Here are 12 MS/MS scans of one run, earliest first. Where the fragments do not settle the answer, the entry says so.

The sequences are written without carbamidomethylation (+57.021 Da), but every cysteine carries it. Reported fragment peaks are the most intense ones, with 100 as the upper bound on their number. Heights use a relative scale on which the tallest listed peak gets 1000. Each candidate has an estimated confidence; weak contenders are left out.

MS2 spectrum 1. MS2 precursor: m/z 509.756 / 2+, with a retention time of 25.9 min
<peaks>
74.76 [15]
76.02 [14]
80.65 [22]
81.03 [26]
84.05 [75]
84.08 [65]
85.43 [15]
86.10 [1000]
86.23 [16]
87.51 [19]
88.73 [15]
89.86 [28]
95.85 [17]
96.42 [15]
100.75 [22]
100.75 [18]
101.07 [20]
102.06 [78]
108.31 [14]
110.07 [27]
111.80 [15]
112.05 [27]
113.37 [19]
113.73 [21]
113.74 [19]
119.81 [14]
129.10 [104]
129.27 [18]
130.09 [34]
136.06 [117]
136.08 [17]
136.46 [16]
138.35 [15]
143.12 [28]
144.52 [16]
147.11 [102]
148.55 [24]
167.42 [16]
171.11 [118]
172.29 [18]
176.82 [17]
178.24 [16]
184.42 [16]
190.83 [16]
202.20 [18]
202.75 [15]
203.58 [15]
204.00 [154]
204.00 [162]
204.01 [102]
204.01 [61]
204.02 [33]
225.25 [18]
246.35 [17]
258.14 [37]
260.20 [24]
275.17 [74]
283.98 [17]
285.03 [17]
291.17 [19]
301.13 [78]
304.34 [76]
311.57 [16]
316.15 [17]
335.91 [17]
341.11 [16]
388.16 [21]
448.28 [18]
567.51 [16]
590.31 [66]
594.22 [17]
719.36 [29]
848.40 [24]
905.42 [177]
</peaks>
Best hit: IGEESEVQK (very likely, 90%)
Formula: C42H71N11O18
Explained intensity: 55%
Precursor neutral mass: 1017.497 Da
Order taken from the database: S5-V7
Explained peaks: 84.05 -> imm(E-18) | 84.08 -> imm(K-17) | 86.10 -> imm(L/I) | 101.07 -> imm(Q) | 102.06 -> imm(E) | 129.10 -> y1-18 | 130.09 -> y1-17 | 143.12 -> a2 | 147.11 -> y1 | 171.11 -> b2 | 258.14 -> y2-17 | 275.17 -> y2 | 316.15 -> internal SEV | 590.31 -> y5 | 719.36 -> y6 | 848.40 -> y7 | 905.42 -> y8

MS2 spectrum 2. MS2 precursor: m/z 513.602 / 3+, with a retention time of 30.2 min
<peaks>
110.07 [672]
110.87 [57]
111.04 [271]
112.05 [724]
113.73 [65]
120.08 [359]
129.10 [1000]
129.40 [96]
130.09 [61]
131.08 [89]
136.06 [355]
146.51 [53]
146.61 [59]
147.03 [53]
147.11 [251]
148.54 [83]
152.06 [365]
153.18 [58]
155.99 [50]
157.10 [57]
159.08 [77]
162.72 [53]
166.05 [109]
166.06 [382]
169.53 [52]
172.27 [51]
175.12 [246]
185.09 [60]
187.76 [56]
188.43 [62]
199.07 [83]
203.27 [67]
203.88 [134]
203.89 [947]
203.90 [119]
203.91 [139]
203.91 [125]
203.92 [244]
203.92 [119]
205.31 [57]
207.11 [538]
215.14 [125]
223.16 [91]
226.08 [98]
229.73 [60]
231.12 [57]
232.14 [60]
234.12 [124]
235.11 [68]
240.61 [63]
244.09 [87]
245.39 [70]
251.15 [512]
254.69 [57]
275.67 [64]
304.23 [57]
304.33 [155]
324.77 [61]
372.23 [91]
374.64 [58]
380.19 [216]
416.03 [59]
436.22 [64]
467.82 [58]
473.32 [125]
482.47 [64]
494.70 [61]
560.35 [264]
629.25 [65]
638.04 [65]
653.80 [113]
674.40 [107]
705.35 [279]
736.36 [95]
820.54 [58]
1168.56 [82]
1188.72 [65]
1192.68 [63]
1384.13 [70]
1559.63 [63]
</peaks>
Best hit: IHELENENSGLRK (very likely, 95%)
Formula: C64H107N21O23
Explained intensity: 27%
Precursor neutral mass: 1537.784 Da
Order taken from the database: I1-H2, L4-N6, G10-R12
Explained peaks: 110.07 -> imm(H) | 129.10 -> y1-18 | 130.09 -> y1-17 | 147.11 -> y1 | 223.16 -> a2 | 251.15 -> b2 | 380.19 -> b3 | 473.32 -> y4 | 560.35 -> y5 | 674.40 -> y6 | 736.36 -> b6

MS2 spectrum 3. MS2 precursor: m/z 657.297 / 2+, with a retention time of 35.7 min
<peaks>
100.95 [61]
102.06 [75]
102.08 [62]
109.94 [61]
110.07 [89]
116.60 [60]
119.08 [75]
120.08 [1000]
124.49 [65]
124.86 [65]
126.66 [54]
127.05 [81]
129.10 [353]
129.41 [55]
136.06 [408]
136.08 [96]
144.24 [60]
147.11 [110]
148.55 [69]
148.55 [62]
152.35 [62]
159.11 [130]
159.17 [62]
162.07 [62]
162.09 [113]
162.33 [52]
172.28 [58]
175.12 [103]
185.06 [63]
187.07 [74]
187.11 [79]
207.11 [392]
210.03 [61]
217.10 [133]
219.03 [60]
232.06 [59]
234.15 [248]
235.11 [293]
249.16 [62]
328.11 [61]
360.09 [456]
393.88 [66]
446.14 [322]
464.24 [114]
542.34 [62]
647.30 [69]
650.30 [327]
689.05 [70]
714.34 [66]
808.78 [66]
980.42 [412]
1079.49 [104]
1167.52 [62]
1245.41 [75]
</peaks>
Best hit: FSVSNEGETESK (very likely, 95%)
Formula: C54H84N14O24
Explained intensity: 52%
Precursor neutral mass: 1312.579 Da
Order taken from the database: F1-S2, S4-E6, G7-E8, T9-E10
Explained peaks: 102.06 -> imm(E) | 120.08 -> imm(F) | 129.10 -> y1-18 | 147.11 -> y1 | 159.11 -> internal SV-28 | 187.07 -> internal EG | 187.11 -> internal SV | 207.11 -> a2 | 217.10 -> b2-18 | 234.15 -> y2 | 235.11 -> b2 | 464.24 -> y4 | 650.30 -> y6 | 980.42 -> y9 | 1079.49 -> y10

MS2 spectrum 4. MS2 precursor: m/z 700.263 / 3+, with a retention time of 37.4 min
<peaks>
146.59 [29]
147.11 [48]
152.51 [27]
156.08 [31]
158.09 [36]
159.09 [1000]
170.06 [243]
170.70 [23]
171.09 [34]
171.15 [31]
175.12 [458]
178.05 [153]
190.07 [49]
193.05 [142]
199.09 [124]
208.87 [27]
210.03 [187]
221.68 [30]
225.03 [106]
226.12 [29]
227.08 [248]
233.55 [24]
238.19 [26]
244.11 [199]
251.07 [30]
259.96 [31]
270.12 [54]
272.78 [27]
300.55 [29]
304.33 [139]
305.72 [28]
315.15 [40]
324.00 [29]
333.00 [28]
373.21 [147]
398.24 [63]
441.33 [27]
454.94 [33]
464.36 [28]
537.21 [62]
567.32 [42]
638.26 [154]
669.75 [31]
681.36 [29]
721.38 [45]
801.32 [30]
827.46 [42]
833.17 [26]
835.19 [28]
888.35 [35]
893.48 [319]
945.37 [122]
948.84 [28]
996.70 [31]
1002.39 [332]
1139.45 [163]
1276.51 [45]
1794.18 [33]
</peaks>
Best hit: WGAGCMCHHGGSYTCSDR (near certain, 99%)
Formula: C83H119N29O28S4
Explained intensity: 47%
Precursor neutral mass: 2097.767 Da
Order taken from the database: W1-G2, G4-C7, C15-D17
Explained peaks: 158.09 -> y1-17 | 159.09 -> imm(W) | 175.12 -> y1 | 244.11 -> b2 | 315.15 -> b3 | 537.21 -> y4 | 638.26 -> y5 | 801.32 -> y6 | 888.35 -> y7 | 945.37 -> y8 | 1002.39 -> y9 | 1139.45 -> y10 | 1276.51 -> y11

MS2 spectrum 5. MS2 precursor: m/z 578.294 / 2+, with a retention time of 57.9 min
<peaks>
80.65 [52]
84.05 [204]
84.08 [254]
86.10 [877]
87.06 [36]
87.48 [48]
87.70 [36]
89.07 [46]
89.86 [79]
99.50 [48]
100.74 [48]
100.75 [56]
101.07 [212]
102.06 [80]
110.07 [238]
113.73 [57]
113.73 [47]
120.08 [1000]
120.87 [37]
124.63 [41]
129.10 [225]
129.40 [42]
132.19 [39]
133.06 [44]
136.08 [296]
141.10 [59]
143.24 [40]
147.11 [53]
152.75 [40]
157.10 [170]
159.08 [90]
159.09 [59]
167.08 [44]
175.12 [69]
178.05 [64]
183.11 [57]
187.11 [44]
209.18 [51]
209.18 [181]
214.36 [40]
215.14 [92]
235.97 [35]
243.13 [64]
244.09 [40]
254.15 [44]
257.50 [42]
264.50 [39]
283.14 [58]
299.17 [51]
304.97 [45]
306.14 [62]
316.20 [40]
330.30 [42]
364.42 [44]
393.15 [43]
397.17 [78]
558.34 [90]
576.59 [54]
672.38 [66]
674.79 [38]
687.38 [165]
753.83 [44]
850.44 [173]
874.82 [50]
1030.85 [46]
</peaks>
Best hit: TGFYELQAAR (likely, 70%)
Precursor neutral mass: 1154.573 Da
Explained peaks: 84.05 -> imm(E-18) | 86.10 -> imm(L/I) | 101.07 -> imm(Q) | 102.06 -> imm(E) | 120.08 -> imm(F) | 136.08 -> imm(Y) | 159.08 -> b2 | 175.12 -> y1 | 215.14 -> internal EL-28 | 243.13 -> internal EL | 306.14 -> b3 | 558.34 -> y5 | 687.38 -> y6 | 850.44 -> y7

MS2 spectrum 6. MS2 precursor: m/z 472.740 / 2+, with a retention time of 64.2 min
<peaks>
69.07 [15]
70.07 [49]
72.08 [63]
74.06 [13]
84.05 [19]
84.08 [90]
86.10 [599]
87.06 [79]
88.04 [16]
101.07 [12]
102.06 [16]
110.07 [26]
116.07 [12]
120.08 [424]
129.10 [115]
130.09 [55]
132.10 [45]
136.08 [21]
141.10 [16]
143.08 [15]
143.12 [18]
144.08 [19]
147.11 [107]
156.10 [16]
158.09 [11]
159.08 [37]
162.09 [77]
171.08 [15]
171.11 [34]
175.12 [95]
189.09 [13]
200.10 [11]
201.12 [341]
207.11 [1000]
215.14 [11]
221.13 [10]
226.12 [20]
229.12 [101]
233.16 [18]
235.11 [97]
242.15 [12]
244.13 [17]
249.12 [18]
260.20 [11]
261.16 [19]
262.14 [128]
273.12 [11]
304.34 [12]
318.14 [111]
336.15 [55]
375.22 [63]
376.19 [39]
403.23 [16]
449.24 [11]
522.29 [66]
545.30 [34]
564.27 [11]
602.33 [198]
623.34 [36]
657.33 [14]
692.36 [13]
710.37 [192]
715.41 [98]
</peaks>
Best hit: SFSTFLDK (very likely, 95%)
Formula: C44H65N9O14
Explained intensity: 77%
Precursor neutral mass: 943.465 Da
Order taken from the database: S1-F2
Explained peaks: 74.06 -> imm(T) | 84.08 -> imm(K-17) | 86.10 -> imm(L/I) | 88.04 -> imm(D) | 120.08 -> imm(F) | 129.10 -> y1-18 | 130.09 -> y1-17 | 147.11 -> y1 | 171.08 -> internal ST-18 | 189.09 -> internal ST | 201.12 -> internal LD-28 | 207.11 -> a2 | 221.13 -> internal TF-28 | 229.12 -> internal LD | 233.16 -> internal FL-28 | 235.11 -> b2 | 244.13 -> y2-18 | 249.12 -> internal TF | 261.16 -> internal FL | 262.14 -> y2 | 318.14 -> internal FST-18 | 336.15 -> internal FST | 375.22 -> y3 | 376.19 -> internal FLD | 449.24 -> internal STFL | 522.29 -> y4 | 623.34 -> y5 | 692.36 -> y6-18 | 710.37 -> y6

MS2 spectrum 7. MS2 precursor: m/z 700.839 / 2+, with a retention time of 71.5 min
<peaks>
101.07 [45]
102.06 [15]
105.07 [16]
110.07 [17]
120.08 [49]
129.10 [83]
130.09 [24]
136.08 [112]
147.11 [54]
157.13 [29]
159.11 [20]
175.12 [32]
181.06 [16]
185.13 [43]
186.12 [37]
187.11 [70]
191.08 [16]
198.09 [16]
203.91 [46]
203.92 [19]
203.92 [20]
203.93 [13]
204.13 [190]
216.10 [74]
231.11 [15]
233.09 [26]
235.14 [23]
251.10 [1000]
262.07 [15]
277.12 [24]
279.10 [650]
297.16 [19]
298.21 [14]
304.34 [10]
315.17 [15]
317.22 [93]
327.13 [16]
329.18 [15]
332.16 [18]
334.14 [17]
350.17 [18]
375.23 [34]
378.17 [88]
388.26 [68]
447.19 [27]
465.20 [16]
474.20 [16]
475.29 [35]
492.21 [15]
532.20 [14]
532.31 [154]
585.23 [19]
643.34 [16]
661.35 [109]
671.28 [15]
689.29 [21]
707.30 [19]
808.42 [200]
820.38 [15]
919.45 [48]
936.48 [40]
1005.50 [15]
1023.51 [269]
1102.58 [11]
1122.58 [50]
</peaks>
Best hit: unknown
Precursor neutral mass: 1399.663 Da

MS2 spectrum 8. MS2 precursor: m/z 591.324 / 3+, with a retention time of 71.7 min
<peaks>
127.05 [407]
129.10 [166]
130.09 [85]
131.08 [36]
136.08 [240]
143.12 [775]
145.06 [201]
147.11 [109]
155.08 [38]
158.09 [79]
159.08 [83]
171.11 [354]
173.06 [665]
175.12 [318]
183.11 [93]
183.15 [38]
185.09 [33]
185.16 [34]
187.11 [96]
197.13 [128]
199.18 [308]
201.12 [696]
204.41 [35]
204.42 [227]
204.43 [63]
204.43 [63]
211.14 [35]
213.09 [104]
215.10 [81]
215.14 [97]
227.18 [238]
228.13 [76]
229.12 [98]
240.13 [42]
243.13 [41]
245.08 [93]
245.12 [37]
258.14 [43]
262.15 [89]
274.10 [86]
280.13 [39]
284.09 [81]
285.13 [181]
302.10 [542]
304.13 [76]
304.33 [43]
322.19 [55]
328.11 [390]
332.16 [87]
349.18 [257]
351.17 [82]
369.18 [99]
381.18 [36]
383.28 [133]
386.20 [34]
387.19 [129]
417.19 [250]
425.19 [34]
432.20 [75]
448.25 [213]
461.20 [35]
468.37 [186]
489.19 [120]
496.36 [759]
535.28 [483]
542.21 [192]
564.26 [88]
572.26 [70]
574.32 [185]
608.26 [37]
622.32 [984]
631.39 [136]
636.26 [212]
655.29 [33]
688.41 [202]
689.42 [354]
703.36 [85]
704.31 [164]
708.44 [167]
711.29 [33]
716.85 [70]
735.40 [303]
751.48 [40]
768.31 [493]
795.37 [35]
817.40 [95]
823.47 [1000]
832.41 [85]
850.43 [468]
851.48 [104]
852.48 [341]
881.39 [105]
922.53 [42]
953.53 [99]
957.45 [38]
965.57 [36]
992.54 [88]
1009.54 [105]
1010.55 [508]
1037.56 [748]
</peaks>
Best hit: unidentified
Precursor neutral mass: 1770.950 Da

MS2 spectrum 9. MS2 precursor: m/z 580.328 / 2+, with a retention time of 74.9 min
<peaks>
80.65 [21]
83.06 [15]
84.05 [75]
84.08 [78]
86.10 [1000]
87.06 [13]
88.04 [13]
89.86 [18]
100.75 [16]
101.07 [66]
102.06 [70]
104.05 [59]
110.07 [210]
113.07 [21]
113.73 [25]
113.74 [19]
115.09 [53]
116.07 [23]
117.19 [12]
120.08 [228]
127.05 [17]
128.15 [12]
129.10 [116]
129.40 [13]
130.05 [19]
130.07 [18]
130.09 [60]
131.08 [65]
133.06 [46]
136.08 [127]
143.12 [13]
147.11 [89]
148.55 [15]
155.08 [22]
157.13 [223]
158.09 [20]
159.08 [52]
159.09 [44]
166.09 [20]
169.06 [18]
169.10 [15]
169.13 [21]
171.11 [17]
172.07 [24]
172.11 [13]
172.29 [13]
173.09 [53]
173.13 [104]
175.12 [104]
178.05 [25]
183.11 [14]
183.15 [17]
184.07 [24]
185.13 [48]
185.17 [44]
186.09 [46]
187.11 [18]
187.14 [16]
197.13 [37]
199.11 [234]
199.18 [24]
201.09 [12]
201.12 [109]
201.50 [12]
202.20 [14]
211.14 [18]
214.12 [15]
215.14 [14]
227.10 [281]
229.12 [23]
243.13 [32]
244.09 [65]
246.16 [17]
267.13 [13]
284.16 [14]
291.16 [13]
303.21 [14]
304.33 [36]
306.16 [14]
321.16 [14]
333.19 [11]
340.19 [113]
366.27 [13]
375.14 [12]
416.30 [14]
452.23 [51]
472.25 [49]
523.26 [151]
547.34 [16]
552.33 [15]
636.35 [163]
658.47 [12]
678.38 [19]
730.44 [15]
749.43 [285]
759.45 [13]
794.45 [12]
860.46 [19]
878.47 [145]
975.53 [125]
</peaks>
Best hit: ALPELLANYR (near certain, 98%)
Formula: C53H86N14O15
Explained intensity: 57%
Precursor neutral mass: 1158.641 Da
Order taken from the database: A1-L2, N8-Y9
Explained peaks: 84.05 -> imm(E-18) | 86.10 -> imm(L/I) | 87.06 -> imm(N) | 102.06 -> imm(E) | 136.08 -> imm(Y) | 157.13 -> a2 | 158.09 -> y1-17 | 175.12 -> y1 | 183.15 -> internal LP-28 | 185.13 -> b2 | 186.09 -> internal AN | 199.11 -> internal PE-28 | 211.14 -> internal LP | 215.14 -> internal EL-28 | 227.10 -> internal PE | 243.13 -> internal EL | 321.16 -> y2-17 | 340.19 -> internal LPE | 452.23 -> y3 | 523.26 -> y4 | 636.35 -> y5 | 749.43 -> y6 | 860.46 -> y7-18 | 878.47 -> y7 | 975.53 -> y8

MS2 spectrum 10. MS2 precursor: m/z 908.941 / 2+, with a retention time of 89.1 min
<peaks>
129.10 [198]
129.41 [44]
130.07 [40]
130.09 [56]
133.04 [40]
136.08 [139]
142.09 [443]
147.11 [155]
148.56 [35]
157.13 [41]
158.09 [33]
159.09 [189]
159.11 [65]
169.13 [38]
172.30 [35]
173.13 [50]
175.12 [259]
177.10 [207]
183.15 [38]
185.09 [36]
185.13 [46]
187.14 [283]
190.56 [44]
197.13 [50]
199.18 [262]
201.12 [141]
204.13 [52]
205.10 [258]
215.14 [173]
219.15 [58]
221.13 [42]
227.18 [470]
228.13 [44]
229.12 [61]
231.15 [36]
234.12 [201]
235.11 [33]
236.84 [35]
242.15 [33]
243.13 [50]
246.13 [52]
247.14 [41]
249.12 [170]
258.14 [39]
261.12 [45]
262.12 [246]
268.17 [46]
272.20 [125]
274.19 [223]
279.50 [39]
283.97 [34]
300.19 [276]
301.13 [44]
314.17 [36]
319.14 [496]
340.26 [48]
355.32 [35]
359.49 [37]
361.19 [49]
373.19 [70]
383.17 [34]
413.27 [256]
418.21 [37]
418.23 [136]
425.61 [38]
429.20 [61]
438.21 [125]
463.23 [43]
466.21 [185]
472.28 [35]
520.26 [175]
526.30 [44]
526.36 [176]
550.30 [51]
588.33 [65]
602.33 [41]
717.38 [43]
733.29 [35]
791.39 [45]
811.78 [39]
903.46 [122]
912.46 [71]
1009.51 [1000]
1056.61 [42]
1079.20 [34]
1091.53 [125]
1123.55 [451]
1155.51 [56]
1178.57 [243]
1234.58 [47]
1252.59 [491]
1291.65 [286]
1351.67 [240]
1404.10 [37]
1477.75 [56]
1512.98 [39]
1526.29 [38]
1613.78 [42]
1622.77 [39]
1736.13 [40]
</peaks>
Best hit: GFNFVENPSFQFEVR (near certain, 99%)
Formula: C85H117N21O24
Explained intensity: 36%
Precursor neutral mass: 1815.867 Da
Order taken from the database: G1-F2, S9-Q11, F12-E13
Explained peaks: 158.09 -> y1-17 | 175.12 -> y1 | 177.10 -> a2 | 205.10 -> b2 | 274.19 -> y2 | 301.13 -> b3-18 | 319.14 -> b3 | 361.19 -> internal NFV | 438.21 -> a4 | 466.21 -> b4 | 550.30 -> y4 | 912.46 -> y7 | 1009.51 -> y8 | 1123.55 -> y9 | 1234.58 -> y10-18 | 1252.59 -> y10 | 1351.67 -> y11

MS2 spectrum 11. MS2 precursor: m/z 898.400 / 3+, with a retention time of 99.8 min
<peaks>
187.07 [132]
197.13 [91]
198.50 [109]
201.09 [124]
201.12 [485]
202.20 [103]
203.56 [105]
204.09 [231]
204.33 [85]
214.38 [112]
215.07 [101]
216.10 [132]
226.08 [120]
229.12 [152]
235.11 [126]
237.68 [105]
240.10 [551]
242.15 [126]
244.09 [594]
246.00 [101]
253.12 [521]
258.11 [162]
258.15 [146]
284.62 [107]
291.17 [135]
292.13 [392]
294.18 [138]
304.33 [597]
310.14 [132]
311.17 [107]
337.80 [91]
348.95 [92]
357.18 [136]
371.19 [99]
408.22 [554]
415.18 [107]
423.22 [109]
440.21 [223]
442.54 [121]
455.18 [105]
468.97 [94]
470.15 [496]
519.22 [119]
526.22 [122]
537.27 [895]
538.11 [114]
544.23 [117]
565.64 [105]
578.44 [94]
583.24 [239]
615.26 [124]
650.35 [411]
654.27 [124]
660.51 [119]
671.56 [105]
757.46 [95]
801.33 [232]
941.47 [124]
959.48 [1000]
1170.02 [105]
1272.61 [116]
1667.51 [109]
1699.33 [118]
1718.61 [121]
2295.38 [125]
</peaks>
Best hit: unidentified
Precursor neutral mass: 2692.178 Da

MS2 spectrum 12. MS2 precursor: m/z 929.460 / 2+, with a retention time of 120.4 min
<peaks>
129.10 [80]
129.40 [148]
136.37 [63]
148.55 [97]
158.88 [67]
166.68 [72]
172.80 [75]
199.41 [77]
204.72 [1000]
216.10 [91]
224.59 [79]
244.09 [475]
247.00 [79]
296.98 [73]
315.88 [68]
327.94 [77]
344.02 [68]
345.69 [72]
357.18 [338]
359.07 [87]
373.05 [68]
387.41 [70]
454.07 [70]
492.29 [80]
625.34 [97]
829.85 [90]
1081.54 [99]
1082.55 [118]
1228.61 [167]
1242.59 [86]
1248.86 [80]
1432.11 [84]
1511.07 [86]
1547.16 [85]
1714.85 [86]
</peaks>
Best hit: NELSSVFPEMVSFLMK (very likely, 90%)
Formula: C84H132N18O25S2
Explained intensity: 32%
Precursor neutral mass: 1856.905 Da
Order taken from the database: N1-E2, S4-V6, P8-V11, S12-K16
Explained peaks: 129.10 -> y1-18 | 216.10 -> a2 | 244.09 -> b2 | 357.18 -> b3 | 625.34 -> y5 | 1081.54 -> y9 | 1082.55 -> y9 13C | 1228.61 -> y10

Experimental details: The digesting enzyme was trypsin. Note that the instrument was Q Exactive.